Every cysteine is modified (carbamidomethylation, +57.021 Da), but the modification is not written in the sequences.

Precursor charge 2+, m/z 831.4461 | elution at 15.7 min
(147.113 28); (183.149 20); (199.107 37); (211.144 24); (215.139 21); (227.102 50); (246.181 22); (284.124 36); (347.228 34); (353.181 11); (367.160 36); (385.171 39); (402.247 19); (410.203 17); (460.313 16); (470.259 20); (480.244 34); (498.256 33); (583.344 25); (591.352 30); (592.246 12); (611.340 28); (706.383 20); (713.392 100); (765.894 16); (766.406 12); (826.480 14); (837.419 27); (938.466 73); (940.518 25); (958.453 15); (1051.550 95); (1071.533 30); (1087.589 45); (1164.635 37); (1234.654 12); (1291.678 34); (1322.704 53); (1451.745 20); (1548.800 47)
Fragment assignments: 147.113 y1 +K, 246.181 y2 +V, 347.228 y3 +T, 460.313 y4 +L, 591.352 y5 +M, 706.383 y6 +D, 837.419 y7 +M, 938.466 y8 +T, 1051.550 y9 +L, 1164.635 y10 +I, 1322.704 y12 +GT, 1451.745 y13 +E, 1548.800 y14 +P, 211.144 b2 +IP, 498.256 b5 +EGT, 611.340 b6 +I, 1071.533 b10, 765.894 y14-H2O 2+, 480.244 b5-H2O, 183.149 a2, 470.259 a5, 583.344 a6, 199.107 internal-PE-CO, 215.139 internal-TI, 227.102 internal-PE, 284.124 internal-PEG, 385.171 internal-PEGT
Proposed sequence: IPEGTILTMDMLTVK (prob. 99%)
Formula: C73H128N16O23S2; Monoisotopic mass: 1660.8780 Da; Precursor error: -0.2 ppm; Cleavages seen: 13 of 14; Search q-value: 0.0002; Observed mass: 1660.878 Da; Order taken from the database: G4-T5

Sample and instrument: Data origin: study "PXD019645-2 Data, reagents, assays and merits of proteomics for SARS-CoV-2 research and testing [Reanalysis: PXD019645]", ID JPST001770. Digestion: trypsin. Tandem mass spectra were obtained on Orbitrap Fusion Lumos.